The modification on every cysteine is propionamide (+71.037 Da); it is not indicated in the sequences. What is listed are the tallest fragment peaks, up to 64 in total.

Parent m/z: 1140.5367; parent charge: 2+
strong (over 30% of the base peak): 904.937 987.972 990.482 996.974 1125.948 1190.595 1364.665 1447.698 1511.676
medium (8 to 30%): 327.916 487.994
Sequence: SAEPSPTVM[Oxidation]SSSLGSNLSELDR
Probability correct: 90%
PTMs: oxidation on M9; Chemical formula: C92H154N26O39S; Monoisotopic mass: 2279.0587 Da; Error: +0.1 ppm; Matched intensity: 85%; Cleavages seen: 6 of 21; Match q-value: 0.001; Protein: Paxillin (PXN, A0AAA9SQ71); Protein's organism: Bos taurus; Observed mass: 2279.059 Da
Fragment ions: 904.94 y17^2+ | 987.97 y19-H2O^2+ | 990.48 y9 | 996.97 y19^2+ | 1190.60 y11 | 1364.67 y13 | 1447.70 y14-CH4SO | 1511.68 y14

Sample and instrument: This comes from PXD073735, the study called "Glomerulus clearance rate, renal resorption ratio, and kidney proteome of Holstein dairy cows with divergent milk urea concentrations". Organism of origin: Bos taurus. Experimental condition: strain: German Holstein; material: kidney cortex and medulla; medium: total mixed ration, 15% crude protein. enzyme=trypsin. Note that the instrument was Q Exactive HF.